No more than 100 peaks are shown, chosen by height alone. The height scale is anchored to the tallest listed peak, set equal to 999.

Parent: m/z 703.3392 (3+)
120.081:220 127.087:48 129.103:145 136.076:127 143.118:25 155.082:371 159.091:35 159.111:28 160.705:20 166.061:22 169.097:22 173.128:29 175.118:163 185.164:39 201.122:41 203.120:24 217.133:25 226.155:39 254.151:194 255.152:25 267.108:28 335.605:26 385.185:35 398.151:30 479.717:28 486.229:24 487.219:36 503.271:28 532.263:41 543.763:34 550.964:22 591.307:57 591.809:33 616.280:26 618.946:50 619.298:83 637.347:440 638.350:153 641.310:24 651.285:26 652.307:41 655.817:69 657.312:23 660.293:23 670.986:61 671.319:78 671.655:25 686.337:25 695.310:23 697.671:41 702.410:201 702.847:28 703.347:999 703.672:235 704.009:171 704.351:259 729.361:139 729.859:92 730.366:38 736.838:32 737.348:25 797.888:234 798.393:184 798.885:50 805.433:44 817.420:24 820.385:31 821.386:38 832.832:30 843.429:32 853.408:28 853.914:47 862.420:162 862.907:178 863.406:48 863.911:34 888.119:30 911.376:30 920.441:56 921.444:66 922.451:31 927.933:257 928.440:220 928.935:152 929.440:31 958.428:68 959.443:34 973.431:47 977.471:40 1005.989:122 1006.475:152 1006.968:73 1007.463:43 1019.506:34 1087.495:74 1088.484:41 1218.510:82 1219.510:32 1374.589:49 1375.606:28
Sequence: PGVMEHFETATRDPAFFR (confidence 99%)
Mods: none
Elemental formula: C95H138N26O27S
Calculated monoisotopic mass: 2106.9945 Da
Error: +0.6 ppm
Backbone bonds with an ion: 11 of 17
Measured neutral mass: 2106.996 Da
Termini: one end was not made by the enzyme
Order not fixed by the main ion series: T9-D13, P14-A15
Peak annotations: 175.118 y1, 637.347 y5, 591.307 y10^2, 655.817 y11^2, 729.361 y12^2, 797.888 y13^2, 862.420 y14^2, 927.933 y15^2, 977.471 y16^2, 1005.989 y17^2, 670.986 y17^3, 155.082 b2, 254.151 b3, 385.185 b4, 651.285 b6, 820.385 b15^2, 532.263 y9-17^2, 853.408 y14-18^2, 853.914 y14-17^2, 958.428 b17-18^2, 127.087 a2, 226.155 a3, 697.671 p-17^3, 169.097 PA internal, 267.108 EH internal, 398.151 MEH internal, 120.081 Imm-F, 255.152 b3 iso1, 591.809 y10^2 iso1, 638.350 y5 iso1, 671.319 y17^3 iso1, 671.655 y17^3 iso2, 729.859 y12^2 iso1, 730.366 y12^2 iso2, 798.393 y13^2 iso1, 928.440 y15^2 iso1, 928.935 y15^2 iso2, 929.440 y15^2 iso3

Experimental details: Digestion enzyme: trypsin. For these measurements the instrument was Q Exactive HF.